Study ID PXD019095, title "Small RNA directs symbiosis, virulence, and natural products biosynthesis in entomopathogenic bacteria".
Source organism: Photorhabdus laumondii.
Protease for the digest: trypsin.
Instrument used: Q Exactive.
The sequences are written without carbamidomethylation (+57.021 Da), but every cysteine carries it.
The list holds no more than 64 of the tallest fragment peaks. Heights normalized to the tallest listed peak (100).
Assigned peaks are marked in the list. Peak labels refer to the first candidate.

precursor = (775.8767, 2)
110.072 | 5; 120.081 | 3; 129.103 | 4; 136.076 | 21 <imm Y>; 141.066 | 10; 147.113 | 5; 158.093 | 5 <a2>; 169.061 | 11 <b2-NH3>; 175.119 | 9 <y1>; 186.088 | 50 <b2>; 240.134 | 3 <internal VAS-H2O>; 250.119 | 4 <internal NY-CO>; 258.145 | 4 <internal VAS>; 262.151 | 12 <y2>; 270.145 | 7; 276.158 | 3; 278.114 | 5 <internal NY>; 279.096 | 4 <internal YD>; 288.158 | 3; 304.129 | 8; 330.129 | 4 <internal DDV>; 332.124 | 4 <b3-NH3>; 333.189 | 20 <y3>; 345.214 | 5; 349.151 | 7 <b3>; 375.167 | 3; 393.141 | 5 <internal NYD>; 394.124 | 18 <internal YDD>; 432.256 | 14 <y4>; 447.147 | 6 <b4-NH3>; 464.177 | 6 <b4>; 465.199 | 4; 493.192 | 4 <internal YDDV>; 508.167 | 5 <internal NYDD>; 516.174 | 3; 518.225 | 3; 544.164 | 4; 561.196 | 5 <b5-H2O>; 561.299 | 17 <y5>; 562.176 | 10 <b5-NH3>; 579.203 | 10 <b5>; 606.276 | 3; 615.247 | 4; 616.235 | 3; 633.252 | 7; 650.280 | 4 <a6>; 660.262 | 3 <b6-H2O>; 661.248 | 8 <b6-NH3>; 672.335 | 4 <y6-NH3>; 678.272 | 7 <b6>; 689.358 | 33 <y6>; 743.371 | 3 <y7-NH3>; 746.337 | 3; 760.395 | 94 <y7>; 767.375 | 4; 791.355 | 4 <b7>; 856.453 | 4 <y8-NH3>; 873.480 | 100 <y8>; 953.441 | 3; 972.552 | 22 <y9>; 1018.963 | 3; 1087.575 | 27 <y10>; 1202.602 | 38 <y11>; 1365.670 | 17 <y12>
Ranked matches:
* ANYDDVLAQEVASR: 0.99
PTMs: none; Elemental formula: C65H103N19O25; Matched intensity: 86%; Backbone bonds with an ion: 12 of 13; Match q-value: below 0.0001; Species: Photorhabdus laumondii; Precursor neutral mass: 1549.739 Da; Order not fixed by the main ion series: A1-N2